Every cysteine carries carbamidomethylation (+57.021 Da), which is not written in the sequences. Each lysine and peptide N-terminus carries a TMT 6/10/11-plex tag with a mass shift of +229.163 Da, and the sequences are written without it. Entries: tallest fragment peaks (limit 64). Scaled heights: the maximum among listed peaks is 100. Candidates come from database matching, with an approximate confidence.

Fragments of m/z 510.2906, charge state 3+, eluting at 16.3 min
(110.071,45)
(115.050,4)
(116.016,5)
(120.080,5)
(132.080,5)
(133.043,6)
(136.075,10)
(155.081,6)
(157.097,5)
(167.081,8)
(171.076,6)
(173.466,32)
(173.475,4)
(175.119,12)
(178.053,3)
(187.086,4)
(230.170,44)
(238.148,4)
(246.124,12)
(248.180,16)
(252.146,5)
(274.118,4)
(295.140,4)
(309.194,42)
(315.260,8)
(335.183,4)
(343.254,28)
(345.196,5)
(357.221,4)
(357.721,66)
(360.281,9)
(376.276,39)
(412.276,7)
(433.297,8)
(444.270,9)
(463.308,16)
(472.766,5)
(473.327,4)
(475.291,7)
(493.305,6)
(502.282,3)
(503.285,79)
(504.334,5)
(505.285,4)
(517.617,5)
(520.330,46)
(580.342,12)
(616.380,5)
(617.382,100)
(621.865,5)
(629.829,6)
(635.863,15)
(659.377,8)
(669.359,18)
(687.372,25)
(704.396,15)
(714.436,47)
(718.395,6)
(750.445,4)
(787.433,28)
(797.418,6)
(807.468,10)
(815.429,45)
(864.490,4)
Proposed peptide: ICPSQPPGSK, near certain
PTMs: only the fixed ones
Formula: C61[13C]8H115N15[15N]2O19S
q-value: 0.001
Taxon: Chaetomium thermophilum
Neutral mass: 1527.850 Da
Peaks accounted for: 617.382: y4 | 503.285: b2 | 357.721: y5(2+) | 714.436: y5 | 520.330: y3 | 815.429: b5 | 230.170: intact tag | 309.194: y4(2+) | 376.276: y1 | 343.254: b1 | 787.433: a5 | 687.372: b4 | 669.359: b4-18 | 463.308: y2 | 315.260: a1 | 659.377: a4 | 475.291: a2 | 797.418: b5-18 | 155.081: int. PG | 133.043: imm(C(cam)) | 505.285: y8-17(2+)

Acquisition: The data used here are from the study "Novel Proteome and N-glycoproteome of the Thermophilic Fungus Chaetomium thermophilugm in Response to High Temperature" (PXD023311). Sample: Thermochaetoides thermophila. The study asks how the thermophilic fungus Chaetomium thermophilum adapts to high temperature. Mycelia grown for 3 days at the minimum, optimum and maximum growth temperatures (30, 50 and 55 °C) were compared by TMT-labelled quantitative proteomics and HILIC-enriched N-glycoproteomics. The proteins underwent trypsin digestion. How were the spectra acquired? On Q Exactive Plus, using HCD.